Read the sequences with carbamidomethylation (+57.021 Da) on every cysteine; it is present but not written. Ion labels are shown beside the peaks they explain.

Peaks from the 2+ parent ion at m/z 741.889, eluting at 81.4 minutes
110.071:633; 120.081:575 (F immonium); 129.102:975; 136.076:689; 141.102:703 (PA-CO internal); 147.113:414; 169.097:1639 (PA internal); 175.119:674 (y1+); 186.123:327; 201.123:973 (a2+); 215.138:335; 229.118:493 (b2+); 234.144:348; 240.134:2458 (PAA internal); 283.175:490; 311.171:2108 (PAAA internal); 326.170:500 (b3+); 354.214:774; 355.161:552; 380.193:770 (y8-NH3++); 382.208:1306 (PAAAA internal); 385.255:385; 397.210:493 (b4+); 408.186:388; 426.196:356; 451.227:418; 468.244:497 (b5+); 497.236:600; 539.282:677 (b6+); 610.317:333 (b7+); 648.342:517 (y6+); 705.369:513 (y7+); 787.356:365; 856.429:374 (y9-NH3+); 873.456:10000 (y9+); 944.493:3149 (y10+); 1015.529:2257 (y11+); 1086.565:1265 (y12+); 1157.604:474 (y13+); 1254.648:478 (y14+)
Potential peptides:
- DLPAAAAPAGPASFAR - 0.99
Molecular formula: C66H103N19O20
Calculated mass: 1481.7627 Da
Cleavages seen: 9 of 15
Measured neutral mass: 1481.763 Da

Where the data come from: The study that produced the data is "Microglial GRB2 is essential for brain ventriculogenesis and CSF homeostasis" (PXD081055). Derived from Mus musculus. Experimental condition: material: whole brain; genotype: wild type (Grb2 fl/fl control). Protein digestion was performed with trypsin. The peptide ions were fragmented by HCD; the mass spectrometer was Q Exactive Plus.